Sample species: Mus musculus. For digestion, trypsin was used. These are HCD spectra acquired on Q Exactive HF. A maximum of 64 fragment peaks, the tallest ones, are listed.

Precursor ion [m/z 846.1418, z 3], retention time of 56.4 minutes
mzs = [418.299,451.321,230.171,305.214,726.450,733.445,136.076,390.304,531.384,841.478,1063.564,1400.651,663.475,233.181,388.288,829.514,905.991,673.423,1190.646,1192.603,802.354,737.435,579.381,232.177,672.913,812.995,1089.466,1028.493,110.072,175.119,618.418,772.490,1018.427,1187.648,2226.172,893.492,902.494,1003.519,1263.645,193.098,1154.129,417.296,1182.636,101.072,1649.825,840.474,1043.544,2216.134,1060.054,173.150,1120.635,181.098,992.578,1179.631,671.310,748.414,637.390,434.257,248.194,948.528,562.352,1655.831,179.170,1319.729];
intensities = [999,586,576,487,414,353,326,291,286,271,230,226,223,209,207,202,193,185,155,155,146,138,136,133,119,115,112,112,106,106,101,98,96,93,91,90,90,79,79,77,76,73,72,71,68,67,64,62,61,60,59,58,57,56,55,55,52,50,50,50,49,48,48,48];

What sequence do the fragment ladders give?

Precursor record: m/z 846.1418 | charge 3+ | neutral mass 2535.404 Da.

The y series is read from the C-terminus and starts from water plus a proton (19.018):
y1 451.321: +432.303 = K(+304.21)
y2 579.381: +128.060 = Q
y3 726.450: +147.069 = F
y4 841.478: +115.028 = D
MH+ - last y ion: 1694.93 = residues left unassigned

b series, N-terminal residue first, counted from a proton (1.007):
b1 418.299: +417.292 = L/I with the terminal +304.21
b2 531.384: +113.085 = L/I
b3 618.418: +87.034 = S
b4 733.445: +115.027 = D
b6 948.528: +215.083 = a gap, perhaps N + T, or Q + S
b7 1063.564: +115.036 = D
b8 1192.603: +129.039 = E
b9 1263.645: +71.042 = A

Given the precursor mass, the b ion at 1263.645 and the y ion at 841.478 break bonds that are 432.30 apart: K(+304.21)

These steps get as far as [+304.2071]-LLSD(215.083 Da)DEAK[+304.2071]DFQK[+304.2071], leaving the gaps open. L stands for leucine or isoleucine, which have the same mass.

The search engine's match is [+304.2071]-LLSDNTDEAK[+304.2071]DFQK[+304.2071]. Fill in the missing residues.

- NT: calculated 215.091, observed 215.083
Its calculated mass is 2535.400 Da, and the precursor gives 2535.404.

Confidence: confident
Ions assigned: 101.07 imm Q, 305.21 tag ion, 390.30 a1, 418.30 b1, 451.32 y1, 531.38 b2, 562.35 y2-17, 579.38 y2, 618.42 b3, 637.39 y5^2+, 672.91 y6^2+, 726.45 y3, 733.45 b4, 737.44 y7^2+, 748.41 internal-DEAK[+304.2071], 840.47 precursor-17^3+, 841.48 y4, 893.49 y10-18^2+, 902.49 y10^2+, 905.99 b11^2+, 948.53 b6, 1003.52 y12^2+, 1063.56 b7, 1192.60 b8, 1263.65 b9